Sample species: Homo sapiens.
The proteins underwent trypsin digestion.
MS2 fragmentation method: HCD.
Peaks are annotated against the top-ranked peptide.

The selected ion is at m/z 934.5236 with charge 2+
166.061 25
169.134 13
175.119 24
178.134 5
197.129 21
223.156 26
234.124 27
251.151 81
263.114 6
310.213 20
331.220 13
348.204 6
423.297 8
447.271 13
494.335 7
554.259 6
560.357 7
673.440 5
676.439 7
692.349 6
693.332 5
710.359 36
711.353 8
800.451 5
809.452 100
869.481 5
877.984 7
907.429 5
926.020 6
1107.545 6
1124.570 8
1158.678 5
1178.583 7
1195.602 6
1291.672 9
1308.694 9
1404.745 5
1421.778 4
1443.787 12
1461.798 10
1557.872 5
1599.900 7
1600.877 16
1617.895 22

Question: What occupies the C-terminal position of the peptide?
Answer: Arginine, written R.

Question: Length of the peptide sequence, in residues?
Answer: The peptide is 16 residues long.

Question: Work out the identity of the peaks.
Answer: y1 +R (175.119), y2 +R (331.220), y5 +SYE (710.359), y9 (1124.570), y10 +A (1195.602), y11 +L (1308.694), y12 +I (1421.778), y14 +PV (1617.895), y14^2 (809.452), y15^2 +H (877.984), b2 +LH (251.151), b3 +P (348.204), b4 +V (447.271), b5 +I (560.357), b6 +L (673.440), y5-H2O (692.349), y5-NH3 (693.332), y7-NH3 (907.429), y9-NH3 (1107.545), y10-NH3 (1178.583), y11-NH3 (1291.672), y12-NH3 (1404.745), y14-H2O (1599.900), y14-NH3 (1600.877), y14-H2O^2 (800.451), a2 (223.156), internal PV-CO (169.134), internal PV (197.129), internal PVI (310.213), internal PVIL (423.297), internal PVILA (494.335)

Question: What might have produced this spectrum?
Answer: LHPVILASIVDSYERR (secure, 99%)